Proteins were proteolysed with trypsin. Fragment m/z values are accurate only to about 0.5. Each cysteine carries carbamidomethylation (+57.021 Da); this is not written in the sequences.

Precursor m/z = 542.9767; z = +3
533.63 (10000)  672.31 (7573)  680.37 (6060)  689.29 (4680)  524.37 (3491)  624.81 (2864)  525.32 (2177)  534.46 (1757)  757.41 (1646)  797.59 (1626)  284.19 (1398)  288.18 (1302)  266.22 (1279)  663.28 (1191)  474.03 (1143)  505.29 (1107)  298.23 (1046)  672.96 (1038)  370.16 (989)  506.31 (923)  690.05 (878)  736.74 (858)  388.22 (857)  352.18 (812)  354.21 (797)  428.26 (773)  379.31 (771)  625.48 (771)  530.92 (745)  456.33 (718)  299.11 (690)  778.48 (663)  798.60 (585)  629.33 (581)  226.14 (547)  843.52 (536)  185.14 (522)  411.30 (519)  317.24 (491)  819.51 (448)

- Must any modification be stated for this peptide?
  Yes. What should be reported: a heavy SILAC label on K2, a heavy SILAC label on K10 and a heavy SILAC label on K13.

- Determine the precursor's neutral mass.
  That works out to 1625.908 Da: (m/z − 1.00728) × 3.

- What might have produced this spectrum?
  1. IK[Label:13C(6)15N(2)]EPFIINEK[Label:13C(6)15N(2)]DEK[Label:13C(6)15N(2)] 0.99

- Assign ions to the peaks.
  284.19 [y2], 778.48 [y6], 298.23 [y7(3+)], 624.81 [y10(2+)], 689.29 [y11(2+)], 757.41 [y12(2+)], 505.29 [y12(3+)], 379.31 [b3], 672.31 [b11(2+)], 266.22 [y2-H2O], 680.37 [y11-H2O(2+)], 663.28 [b11-H2O(2+)], 736.74 [b12(2+) or b6]

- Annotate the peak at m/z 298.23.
  The peak at m/z 298.23 is y7(3+): the last 7 residues (INEKDEK), charge 3+.

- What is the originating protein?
  DUF5067 domain-containing protein (NWMN_0753, A0A0H3K6U8), residues 73 to 85.

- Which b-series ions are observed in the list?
  b3 and b11.